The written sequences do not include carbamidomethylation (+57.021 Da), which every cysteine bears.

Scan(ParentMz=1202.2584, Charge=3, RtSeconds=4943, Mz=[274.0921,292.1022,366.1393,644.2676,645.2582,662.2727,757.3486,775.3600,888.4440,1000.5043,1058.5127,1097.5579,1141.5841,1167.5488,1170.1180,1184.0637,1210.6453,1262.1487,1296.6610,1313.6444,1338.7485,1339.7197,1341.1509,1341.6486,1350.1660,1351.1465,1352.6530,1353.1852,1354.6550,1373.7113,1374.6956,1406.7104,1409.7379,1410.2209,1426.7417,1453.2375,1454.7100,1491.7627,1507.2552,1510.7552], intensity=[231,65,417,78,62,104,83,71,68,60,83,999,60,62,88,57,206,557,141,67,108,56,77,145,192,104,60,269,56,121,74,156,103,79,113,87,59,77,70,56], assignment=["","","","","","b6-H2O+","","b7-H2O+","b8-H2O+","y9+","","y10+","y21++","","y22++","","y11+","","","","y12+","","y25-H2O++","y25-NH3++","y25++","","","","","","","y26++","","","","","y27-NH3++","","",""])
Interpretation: ETTFNSLLCP[+15.9949]SGGEVSEELSLKLPPNVVEESAR
Confidence: doubtful, 35%

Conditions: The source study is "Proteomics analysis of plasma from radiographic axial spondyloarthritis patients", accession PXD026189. The origin of the sample is Homo sapiens. Conditions of this sample: material: depleted plasma; treatment: adalimumab; clinical group: axial spondyloarthritis, responder. enzyme=trypsin. Instrument | Q Exactive HF.